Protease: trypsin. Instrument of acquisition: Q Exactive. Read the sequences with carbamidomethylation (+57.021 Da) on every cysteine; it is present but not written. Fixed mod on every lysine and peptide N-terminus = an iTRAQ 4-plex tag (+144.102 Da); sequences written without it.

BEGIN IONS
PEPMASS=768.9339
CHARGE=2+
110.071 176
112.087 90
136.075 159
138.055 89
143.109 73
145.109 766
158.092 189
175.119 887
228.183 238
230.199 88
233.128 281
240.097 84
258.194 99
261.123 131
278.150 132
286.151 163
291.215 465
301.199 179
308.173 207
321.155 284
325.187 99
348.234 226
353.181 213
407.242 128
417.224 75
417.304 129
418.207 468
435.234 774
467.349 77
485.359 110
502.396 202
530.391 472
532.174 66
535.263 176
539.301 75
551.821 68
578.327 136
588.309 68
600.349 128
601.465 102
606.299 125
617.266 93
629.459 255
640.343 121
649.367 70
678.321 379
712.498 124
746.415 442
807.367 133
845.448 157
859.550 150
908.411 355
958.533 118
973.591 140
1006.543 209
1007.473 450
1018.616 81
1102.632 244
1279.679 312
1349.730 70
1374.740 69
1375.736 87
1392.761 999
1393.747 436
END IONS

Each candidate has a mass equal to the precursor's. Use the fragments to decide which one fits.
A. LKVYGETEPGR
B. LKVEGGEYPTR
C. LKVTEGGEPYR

Choose C, LKVTEGGEPYR. Totals of matched b and y ions: 8 for A, 8 for B and 16 for C.

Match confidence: very high
Explained peaks: 175.119 is y1, 435.234 is y3, 145.109 is whole tag, 530.391 is b2, 418.207 is y3-NH3, 1007.473 is y9, 678.321 is y6, 908.411 is y8, 1279.679 is y10, 321.155 is y2-NH3, 233.128 is internal-PY-CO, 629.459 is b3, 1102.632 is b8, 502.396 is a2, 158.092 is y1-NH3, 136.075 is Imm-Y, 859.550 is b5, 973.591 is b7, 807.367 is y7, 261.123 is internal-PY, 600.349 is b9++, 712.498 is b4-H2O, 640.343 is y10++, 601.465 is a3, 258.194 is b1, 112.087 is Imm-R-NH3, 230.199 is a1, 417.224 is y3-H2O, 551.821 is b8++